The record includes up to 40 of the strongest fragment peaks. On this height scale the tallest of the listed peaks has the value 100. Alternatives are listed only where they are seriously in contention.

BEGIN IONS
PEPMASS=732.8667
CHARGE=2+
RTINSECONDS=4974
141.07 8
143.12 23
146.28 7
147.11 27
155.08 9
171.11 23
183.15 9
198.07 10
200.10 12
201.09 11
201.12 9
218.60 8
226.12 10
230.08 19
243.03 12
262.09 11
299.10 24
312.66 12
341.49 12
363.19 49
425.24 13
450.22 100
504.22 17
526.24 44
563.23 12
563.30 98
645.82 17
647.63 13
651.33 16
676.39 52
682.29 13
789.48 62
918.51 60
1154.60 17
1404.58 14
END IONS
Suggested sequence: VADNM(+15.99)ELILSTDK - secure
Modified residues: oxidation on M5
Molecular formula: C61H105N15O24S
Mass error: +0.7 ppm
Matched intensity: 63%
Backbone bonds with an ion: 8 of 12
Observed mass: 1463.719 Da
Order not fixed by the main ion series: V1-A2, D3-M5, T11-D12
Matched peaks: {"450.22": "y4", "563.30": "y5", "789.48": "y7", "918.51": "y8", "676.39": "y6", "363.19": "y3", "147.11": "y1", "171.11": "b2", "143.12": "a2", "230.08": "internal DN", "262.09": "internal NM(+15.99)", "201.12": "internal LS"}

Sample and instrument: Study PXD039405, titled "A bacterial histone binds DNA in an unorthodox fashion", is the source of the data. Experimental condition: organism: Bdellovibrio bacteriovorus; material: cells; extract: whole cell extract; method: Q Exactive, HCD, 120 min gradient. The protease here was trypsin. The experiment used HCD for fragmentation.